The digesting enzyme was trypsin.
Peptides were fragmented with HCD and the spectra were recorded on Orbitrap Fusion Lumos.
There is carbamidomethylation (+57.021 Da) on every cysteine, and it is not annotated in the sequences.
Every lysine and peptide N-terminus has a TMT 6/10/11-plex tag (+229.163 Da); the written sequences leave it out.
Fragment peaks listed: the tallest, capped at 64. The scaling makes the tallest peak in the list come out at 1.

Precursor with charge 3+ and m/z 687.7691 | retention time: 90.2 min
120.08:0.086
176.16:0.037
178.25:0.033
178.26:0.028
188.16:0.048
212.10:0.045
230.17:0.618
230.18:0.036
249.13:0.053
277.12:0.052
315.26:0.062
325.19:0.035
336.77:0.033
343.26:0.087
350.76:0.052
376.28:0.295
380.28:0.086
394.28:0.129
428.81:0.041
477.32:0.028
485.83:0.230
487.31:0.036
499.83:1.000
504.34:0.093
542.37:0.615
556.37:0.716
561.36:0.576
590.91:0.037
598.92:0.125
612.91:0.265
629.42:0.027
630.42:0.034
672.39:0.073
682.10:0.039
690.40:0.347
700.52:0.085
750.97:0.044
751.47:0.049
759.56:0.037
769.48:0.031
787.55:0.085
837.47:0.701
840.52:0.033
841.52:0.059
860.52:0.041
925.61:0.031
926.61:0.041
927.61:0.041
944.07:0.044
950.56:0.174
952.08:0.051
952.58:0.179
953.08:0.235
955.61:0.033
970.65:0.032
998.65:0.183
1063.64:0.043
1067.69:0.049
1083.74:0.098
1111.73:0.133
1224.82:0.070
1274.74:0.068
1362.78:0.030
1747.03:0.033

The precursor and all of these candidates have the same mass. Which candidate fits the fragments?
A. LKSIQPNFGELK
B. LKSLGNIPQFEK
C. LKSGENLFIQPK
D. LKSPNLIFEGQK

Answer: D
Matched b and y ions stand at 7 for A, 7 for B, 8 for C and 20 for D.

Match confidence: high, 99%
Peak assignments: 120.08: imm F; 212.10: internal-PN; 230.17: intact tag; 249.13: internal-FE-CO; 277.12: internal-FE; 315.26: a1; 325.19: internal-PNL; 343.26: b1; 350.76: b2++; 376.28: y1; 394.28: b3++; 487.31: y2-NH3; 499.83: b5++; 504.34: y2; 556.37: b6++; 561.36: y3; 612.91: b7++; 672.39: y4-H2O; 682.10: p-NH3+++; 690.40: y4; 700.52: b2; 750.97: b9++; 751.47: b9++ isotope; 759.56: a3; 787.55: b3; 837.47: y5; 950.56: y6; 970.65: a5; 998.65: b5; 1063.64: y7; 1083.74: a6; 1111.73: b6; 1224.82: b7; 1274.74: y9